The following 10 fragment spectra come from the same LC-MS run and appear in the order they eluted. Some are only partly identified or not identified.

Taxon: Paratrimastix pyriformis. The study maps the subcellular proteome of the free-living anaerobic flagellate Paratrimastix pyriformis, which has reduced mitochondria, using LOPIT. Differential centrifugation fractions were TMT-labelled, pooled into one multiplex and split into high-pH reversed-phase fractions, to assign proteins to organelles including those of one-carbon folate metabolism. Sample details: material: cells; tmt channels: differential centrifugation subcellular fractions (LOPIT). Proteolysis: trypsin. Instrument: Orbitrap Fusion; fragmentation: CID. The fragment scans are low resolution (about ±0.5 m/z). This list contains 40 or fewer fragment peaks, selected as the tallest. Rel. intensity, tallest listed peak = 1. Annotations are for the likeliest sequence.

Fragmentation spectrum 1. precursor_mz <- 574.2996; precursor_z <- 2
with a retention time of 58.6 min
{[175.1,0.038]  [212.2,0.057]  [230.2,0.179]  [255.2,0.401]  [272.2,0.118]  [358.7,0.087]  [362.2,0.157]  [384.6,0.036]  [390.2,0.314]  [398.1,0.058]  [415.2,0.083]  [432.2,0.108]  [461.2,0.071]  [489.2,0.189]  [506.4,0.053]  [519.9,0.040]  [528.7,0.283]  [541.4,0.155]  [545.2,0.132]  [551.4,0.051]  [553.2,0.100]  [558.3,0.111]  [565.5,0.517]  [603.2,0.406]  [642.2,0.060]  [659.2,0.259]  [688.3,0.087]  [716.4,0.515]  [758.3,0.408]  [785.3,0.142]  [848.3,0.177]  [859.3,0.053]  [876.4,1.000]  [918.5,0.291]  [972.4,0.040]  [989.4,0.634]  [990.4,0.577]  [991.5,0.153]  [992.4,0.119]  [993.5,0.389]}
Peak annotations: y1+ = 175.1, y2+ = 272.2, y3+ = 432.2, y4+ = 545.2, y5+ = 659.2, y6+ = 758.3, b1+ = 390.2, b2+ = 489.2, b3+ = 603.2, b4+ = 716.4, b5+ = 876.4, y3-NH3+ = 415.2, y5-NH3+ = 642.2, b5-NH3+ = 859.3, a1+ = 362.2, a2+ = 461.2, a4+ = 688.3, precursor-H2O++ = 565.5
Rank 1: [TMT6plex]-C[Carbamidomethyl]VNLC[Carbamidomethyl]PR
Confidence: 99%
Elemental formula: C44[13C]4H83N14[15N]O13S2 | Explained intensity: 52% | From protein: Flavodoxin-ferredoxin fusion protein (PAPYR_13542, A0ABQ8UFS8)

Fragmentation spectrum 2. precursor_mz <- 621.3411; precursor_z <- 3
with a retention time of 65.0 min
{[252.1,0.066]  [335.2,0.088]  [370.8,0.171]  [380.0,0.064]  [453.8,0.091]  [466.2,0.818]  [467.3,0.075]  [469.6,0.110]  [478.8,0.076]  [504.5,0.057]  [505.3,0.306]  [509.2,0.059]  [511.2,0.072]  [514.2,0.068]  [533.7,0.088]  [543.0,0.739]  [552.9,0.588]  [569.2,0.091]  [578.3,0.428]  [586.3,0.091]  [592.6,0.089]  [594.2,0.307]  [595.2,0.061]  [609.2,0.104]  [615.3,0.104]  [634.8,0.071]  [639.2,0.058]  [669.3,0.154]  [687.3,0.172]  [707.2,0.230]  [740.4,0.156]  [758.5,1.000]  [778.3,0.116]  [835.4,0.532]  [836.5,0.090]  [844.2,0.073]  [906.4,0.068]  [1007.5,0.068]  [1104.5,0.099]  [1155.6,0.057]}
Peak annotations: y4+ = 466.2, y5+ = 594.2, y6+ = 707.2, y7+ = 778.3, y8+ = 835.4, y9+ = 906.4, y9++ = 453.8, y10+ = 1007.5, y10++ = 504.5, y11+ = 1104.5, y11++ = 552.9, b4+ = 586.3, b5+ = 687.3, b8++ = 478.8, b9++ = 514.2, b10++ = 543.0, b11+ = 1155.6, b11++ = 578.3, b12++ = 634.8, b5-H2O+ = 669.3, b6-H2O+ = 740.4, b9-H2O++ = 505.3, b10-H2O++ = 533.7, b11-H2O++ or b4-NH3+ = 569.2, b6+ or y16-H2O++ = 758.5, precursor-H2O+++ = 615.3, y4+ M+1 = 467.3, y5+ M+1 = 595.2, y8+ M+1 = 836.5
Rank 1: [TMT6plex]-VDAATAPTAGALQPGHR
Confidence: 99%
Elemental formula: C77[13C]4H133N24[15N]O25 | Explained intensity: 88%

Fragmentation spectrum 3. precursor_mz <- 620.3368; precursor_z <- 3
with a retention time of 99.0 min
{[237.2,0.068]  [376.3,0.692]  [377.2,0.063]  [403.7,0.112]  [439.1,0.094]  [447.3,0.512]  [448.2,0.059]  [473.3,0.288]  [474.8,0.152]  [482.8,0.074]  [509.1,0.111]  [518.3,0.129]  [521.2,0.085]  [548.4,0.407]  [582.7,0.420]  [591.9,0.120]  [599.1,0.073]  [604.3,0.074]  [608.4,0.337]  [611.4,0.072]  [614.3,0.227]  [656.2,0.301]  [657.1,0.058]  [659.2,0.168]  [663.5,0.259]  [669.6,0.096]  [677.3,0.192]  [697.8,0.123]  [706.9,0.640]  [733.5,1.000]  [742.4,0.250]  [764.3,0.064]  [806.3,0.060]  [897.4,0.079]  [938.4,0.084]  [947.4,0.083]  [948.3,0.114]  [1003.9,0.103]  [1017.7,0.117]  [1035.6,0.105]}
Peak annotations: y1+ = 376.3, y2+ = 447.3, y3+ = 548.4, y4+ = 677.3, y10++ = 669.6, b2+ = 521.2, b4+ = 764.3, b6+ = 948.3, b6++ = 474.8, b7+ = 1035.6, b7++ = 518.3, b8++ = 591.9, b9++ = 656.2, b10++ = 706.9, b11++ = 742.4, y5-H2O+ = 806.3, y7-H2O++ = 482.8, b8-H2O++ = 582.7, b10-H2O++ = 697.8, b11-H2O++ or y11++ = 733.5, y1+ M+1 = 377.2, y2+ M+1 = 448.2
Rank 1: [TMT6plex]-YQQDLASFETAK[TMT6plex]
Confidence: 99%
Elemental formula: C78[13C]8H133N17[15N]2O26 | Explained intensity: 70% | From protein: Multidrug resistance-associated protein (PAPYR_10080, A0ABQ8UCF3)

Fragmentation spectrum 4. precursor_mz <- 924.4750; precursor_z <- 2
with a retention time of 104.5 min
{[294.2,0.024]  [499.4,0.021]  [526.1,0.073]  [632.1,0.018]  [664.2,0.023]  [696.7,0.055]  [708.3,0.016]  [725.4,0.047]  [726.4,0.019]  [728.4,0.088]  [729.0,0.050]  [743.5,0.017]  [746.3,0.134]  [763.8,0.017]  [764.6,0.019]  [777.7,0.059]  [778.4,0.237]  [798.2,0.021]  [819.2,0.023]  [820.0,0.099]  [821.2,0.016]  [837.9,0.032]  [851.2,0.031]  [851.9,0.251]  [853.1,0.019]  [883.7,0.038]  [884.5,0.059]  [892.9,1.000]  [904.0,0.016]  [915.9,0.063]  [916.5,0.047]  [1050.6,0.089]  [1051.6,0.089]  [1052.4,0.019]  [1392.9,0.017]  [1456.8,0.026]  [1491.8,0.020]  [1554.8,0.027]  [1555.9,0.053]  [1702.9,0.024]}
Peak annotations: y2+ = 294.2, y6+ = 798.2, b2+ = 499.4, b4+ = 725.4, b7+ = 1050.6, b7++ = 526.1, b10++ = 728.4, b11+ = 1554.8, b11++ = 778.4, b12++ = 851.9, b4+ M+1 = 726.4
Rank 1: [TMT6plex]-LRPEPLDM[Oxidation]EEVFQ
Confidence: 90%
Elemental formula: C79[13C]4H131N18[15N]O26S | Explained intensity: 30% | From protein: Ribosome biogenesis protein BRX1 (PAPYR_2940, A0ABQ8USL6)

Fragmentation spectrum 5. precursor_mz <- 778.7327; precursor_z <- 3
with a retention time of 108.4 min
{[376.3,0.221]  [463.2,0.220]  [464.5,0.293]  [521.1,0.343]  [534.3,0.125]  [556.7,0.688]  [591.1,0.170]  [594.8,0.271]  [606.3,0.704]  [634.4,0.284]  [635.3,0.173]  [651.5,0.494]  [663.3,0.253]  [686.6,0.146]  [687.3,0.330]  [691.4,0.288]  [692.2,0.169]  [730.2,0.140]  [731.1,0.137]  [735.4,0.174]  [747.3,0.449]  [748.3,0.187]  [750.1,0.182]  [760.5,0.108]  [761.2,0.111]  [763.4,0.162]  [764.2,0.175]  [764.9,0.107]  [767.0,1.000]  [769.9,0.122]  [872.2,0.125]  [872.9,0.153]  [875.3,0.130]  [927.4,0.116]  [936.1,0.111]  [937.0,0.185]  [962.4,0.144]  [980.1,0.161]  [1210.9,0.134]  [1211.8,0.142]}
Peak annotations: y5+ = 591.1, y7+ = 747.3, y9+ = 875.3, y10+ = 962.4, b9++ = 651.5, b10++ = 687.3, b15++ = 872.9, b16++ = 937.0, b11++ or y7-NH3+ = 730.2, b12-H2O++ or y15-H2O++ = 750.1, y7+ M+1 = 748.3
Rank 1: [TMT6plex]-VLSEC[Carbamidomethyl]QEIIASGAGVEDATR
Confidence: 60%

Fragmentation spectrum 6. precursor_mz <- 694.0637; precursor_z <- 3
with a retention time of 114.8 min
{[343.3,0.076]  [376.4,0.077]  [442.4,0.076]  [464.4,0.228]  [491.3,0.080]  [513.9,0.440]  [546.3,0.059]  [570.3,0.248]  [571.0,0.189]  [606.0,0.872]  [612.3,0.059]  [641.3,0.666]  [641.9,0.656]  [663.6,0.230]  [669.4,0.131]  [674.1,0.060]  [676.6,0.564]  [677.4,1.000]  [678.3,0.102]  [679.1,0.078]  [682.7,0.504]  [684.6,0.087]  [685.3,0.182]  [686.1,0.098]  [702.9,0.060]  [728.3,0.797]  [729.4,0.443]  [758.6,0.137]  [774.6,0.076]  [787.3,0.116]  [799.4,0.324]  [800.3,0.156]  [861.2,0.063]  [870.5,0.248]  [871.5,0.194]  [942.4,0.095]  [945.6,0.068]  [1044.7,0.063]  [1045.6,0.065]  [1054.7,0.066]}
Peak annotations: y8+ = 728.3, y9+ = 799.4, y10+ = 870.5, y12+ = 1054.7, b7++ = 464.4, b8++ = 513.9, b9++ = 570.3, b10++ = 606.0, b11++ = 641.3, b12++ = 677.4, y4-NH3+ = 343.3, y8+ M+1 = 729.4, y9+ M+1 = 800.3
Rank 1: [TMT6plex]-EAIQANAVLAAAPSLAAGGR
Confidence: 90%
Elemental formula: C87[13C]4H155N26[15N]O28 | Explained intensity: 57% | From protein: RNA-binding protein Luc7 2 (PAPYR_2228, A0ABQ8UTZ1)

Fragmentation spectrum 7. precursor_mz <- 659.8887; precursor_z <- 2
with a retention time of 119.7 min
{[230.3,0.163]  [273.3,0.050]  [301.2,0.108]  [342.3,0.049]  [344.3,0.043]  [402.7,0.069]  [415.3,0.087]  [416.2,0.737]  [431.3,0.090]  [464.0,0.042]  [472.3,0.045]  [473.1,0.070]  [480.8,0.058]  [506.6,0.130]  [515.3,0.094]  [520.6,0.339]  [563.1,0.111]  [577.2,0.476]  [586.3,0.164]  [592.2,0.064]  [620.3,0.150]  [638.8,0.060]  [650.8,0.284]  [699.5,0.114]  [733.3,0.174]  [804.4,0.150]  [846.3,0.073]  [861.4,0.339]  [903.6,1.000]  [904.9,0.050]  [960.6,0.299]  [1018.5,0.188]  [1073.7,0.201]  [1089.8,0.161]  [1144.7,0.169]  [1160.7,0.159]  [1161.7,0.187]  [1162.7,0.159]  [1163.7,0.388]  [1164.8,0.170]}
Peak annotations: y5+ = 515.3, y6+ = 586.3, y7+ = 699.5, y8+ = 846.3, y9+ = 903.6, y10+ = 1018.5, b1+ = 301.2, b2+ = 416.2, b3+ = 473.1, b4+ = 620.3, b5+ = 733.3, b6+ = 804.4, b7+ = 861.4, b8+ = 960.6, b9+ = 1073.7, b10+ = 1144.7, y3-NH3+ = 342.3, a1+ = 273.3, a4+ = 592.2, precursor-H2O++ = 650.8
Rank 1: [TMT6plex]-ADGFLAGVLAR
Confidence: 99%
Elemental formula: C57[13C]4H100N15[15N]O16 | Explained intensity: 60% | From protein: E3 ubiquitin-protein ligase (PAPYR_5673, A0ABQ8UGX6)

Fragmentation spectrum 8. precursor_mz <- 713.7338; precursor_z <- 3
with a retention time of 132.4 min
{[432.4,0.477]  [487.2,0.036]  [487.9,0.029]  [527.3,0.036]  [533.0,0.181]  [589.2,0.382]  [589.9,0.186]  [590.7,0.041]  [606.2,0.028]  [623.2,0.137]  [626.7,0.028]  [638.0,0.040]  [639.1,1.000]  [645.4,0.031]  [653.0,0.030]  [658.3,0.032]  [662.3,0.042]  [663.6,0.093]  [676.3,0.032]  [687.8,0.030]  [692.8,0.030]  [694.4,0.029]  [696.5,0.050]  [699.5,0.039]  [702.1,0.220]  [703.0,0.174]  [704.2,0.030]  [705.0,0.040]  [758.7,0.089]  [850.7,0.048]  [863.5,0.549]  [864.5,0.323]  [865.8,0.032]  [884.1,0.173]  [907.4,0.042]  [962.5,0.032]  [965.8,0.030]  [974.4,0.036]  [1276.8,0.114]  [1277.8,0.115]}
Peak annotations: y5+ = 527.3, y9+ = 863.5, y9++ = 432.4, y10+ = 962.5, b4+ = 676.3, b7++ = 533.0, b9+ = 1276.8, b9++ = 639.1, y9+ M+1 = 864.5, b9+ M+1 = 1277.8
Rank 1: [TMT6plex]-FVTVEC[Carbamidomethyl]VLVPPAAPTPGR
Confidence: 90%
Elemental formula: C95[13C]4H160N23[15N]O26S | Explained intensity: 56% | From protein: Uncharacterized protein (PAPYR_5364, A0ABQ8UMA5)

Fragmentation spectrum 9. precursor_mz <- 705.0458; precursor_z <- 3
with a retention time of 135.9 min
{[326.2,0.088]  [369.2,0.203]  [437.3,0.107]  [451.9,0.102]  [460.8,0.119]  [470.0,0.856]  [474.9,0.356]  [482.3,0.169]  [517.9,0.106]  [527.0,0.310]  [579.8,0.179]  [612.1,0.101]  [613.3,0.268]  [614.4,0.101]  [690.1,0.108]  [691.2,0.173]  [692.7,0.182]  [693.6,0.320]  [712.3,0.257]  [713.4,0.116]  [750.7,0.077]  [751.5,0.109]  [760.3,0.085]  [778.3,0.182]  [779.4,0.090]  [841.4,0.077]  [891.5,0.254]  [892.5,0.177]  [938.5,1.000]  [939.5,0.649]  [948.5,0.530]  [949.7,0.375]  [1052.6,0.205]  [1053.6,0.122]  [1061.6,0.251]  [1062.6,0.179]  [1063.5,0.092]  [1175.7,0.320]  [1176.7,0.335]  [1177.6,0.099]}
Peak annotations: y3+ = 369.2, y4+ = 482.3, y5+ = 613.3, y6+ = 712.3, y7+ = 841.4, y8+ = 938.5, y8++ = 470.0, y9+ = 1052.6, y9++ = 527.0, y11++ = 612.1, b3+ = 691.2, b4+ = 778.3, b5+ = 891.5, b6+ = 948.5, b7+ = 1061.6, b8+ = 1175.7, y8-H2O++ = 460.8, b4-H2O+ = 760.3, y13+++ or b6++ = 474.9, y14+++ or y9-H2O++ = 517.9, y5+ M+1 = 614.4, y6+ M+1 = 713.4, b4+ M+1 = 779.4, b5+ M+1 = 892.5, y8+ M+1 = 939.5, b6+ M+1 = 949.7, y9+ M+1 = 1053.6, b7+ M+1 = 1062.6
Rank 1: [TMT6plex]-FWQSLGLNPEVMIGHR
Confidence: 99%
Elemental formula: C94[13C]4H150N25[15N]O24S | Explained intensity: 81% | From protein: Narbonolide/10-deoxymethynolide synthase PikA1 (PAPYR_8948, A0ABQ8U9J5)

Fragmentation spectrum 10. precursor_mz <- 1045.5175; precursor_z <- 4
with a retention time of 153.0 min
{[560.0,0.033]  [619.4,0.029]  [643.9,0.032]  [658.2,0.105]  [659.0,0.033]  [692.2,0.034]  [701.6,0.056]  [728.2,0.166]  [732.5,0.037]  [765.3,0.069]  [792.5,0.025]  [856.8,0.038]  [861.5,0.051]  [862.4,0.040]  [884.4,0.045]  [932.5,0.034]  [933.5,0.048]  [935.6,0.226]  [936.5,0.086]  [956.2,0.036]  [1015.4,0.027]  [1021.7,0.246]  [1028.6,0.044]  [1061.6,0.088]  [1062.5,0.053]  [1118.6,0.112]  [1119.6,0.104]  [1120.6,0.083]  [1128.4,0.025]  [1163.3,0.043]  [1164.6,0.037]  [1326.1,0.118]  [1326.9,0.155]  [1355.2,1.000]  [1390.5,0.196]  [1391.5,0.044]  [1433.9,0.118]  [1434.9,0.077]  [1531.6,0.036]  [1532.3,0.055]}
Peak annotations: y13++ = 792.5, y14++ = 856.8, y20++ = 1163.3, y23++ = 1326.1, y23+++ = 884.4, y28++ = 1531.6, b3+ = 619.4, b4+ = 732.5, b5+ = 861.5, b6+ = 932.5, b7+ = 1061.6, b8+ = 1118.6, b10++ = 658.2, b7+ M+1 = 1062.5
Rank 1: [TMT6plex]-IFELEAEGPVSAGPEVAADELIETPHPYPNSDDWVR
Confidence: 90%
Elemental formula: C185[13C]4H281N44[15N]O62 | Explained intensity: 21% | From protein: HECT E3 ubiquitin ligase (PAPYR_1323, A0ABQ8UTH5)